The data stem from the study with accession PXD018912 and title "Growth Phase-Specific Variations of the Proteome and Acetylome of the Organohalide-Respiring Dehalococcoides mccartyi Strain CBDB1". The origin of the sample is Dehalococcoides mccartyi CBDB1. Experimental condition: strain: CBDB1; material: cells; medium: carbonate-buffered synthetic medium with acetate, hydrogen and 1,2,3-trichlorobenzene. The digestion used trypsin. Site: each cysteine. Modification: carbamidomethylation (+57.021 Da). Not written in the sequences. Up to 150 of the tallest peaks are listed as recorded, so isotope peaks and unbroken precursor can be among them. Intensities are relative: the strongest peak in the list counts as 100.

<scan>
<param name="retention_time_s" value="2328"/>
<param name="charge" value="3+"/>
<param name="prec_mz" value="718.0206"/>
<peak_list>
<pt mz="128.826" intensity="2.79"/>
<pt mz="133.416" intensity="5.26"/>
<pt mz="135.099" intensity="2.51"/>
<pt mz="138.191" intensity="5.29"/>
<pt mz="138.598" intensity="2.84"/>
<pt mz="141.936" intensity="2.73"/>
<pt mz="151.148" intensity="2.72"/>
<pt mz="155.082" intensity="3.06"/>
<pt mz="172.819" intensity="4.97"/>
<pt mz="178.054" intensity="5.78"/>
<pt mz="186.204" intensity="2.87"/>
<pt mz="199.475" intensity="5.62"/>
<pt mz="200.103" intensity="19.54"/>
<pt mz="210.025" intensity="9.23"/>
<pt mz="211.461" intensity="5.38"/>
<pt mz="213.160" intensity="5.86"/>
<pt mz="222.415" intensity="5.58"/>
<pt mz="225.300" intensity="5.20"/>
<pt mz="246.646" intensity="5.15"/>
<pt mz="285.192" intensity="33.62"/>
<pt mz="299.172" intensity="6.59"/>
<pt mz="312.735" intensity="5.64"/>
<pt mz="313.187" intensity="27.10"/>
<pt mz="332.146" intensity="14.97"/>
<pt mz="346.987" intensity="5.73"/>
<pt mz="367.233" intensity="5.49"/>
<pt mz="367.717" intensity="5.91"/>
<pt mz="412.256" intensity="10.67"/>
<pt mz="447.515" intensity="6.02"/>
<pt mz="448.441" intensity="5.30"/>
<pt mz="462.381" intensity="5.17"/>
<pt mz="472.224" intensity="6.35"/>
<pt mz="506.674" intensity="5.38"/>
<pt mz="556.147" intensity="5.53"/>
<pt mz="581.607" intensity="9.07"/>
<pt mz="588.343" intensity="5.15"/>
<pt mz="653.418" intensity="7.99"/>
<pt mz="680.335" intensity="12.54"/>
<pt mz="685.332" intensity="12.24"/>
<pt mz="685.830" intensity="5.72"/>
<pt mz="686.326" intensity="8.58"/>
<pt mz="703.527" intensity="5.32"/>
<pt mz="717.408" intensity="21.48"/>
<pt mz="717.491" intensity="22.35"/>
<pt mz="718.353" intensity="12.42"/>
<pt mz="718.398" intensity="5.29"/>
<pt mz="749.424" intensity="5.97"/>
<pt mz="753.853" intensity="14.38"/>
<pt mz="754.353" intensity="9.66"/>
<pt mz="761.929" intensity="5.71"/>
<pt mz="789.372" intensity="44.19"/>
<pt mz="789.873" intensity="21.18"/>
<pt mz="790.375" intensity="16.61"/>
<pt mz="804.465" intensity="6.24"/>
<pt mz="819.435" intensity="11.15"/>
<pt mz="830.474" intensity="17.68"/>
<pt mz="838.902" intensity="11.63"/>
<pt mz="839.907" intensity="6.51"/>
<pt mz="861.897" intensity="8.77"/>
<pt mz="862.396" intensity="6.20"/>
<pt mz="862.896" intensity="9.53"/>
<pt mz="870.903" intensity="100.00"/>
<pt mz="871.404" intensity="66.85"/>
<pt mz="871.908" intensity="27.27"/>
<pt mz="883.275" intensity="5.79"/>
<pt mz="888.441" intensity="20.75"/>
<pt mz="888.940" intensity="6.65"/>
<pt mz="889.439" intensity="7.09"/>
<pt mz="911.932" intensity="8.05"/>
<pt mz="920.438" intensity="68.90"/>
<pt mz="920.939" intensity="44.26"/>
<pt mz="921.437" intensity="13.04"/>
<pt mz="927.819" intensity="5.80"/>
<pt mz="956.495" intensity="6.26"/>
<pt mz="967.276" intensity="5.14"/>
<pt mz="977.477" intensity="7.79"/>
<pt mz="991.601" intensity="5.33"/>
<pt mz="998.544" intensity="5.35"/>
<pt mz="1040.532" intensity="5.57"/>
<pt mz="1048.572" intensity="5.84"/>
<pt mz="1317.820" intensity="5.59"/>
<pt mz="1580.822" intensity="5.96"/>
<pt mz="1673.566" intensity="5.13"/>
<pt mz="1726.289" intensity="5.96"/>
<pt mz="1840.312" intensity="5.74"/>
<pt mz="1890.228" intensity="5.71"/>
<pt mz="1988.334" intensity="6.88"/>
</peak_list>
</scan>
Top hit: AGAIVYAM[+15.9949]SSTQHTSGAQTVR [0.90]
Mods: oxidation on M8; Formula: C89H146N28O32S; Error: +1.0 ppm; Intensity explained: 61%; Bonds covered: 8 of 20; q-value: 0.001; Organism: Dehalococcoides mccartyi; Measured neutral mass: 2151.040 Da; Residues whose order the peaks leave open: A1-A3, S9-Q12, T14-R21
Peak identities:
200.103 → b3
213.160 → internal IV
285.192 → a4
313.187 → b4
412.256 → b5
680.335 → y13^2
753.853 → y14^2
754.353 → y14^2+i
789.372 → y15^2
789.873 → y15^2+i
790.375 → y15^2+2i
819.435 → y8
838.902 → y16-CH4SO^2
861.897 → y16-H2O^2
862.396 → y16-H2O^2+i
862.896 → y16-H2O^2+2i
870.903 → y16^2
871.404 → y16^2+i
871.908 → y16^2+2i
888.441 → y17-CH4SO^2
888.940 → y17-CH4SO^2+i
889.439 → y17-CH4SO^2+2i
911.932 → y17-NH3^2
920.438 → y17^2
920.939 → y17^2+i
921.437 → y17^2+2i
956.495 → y9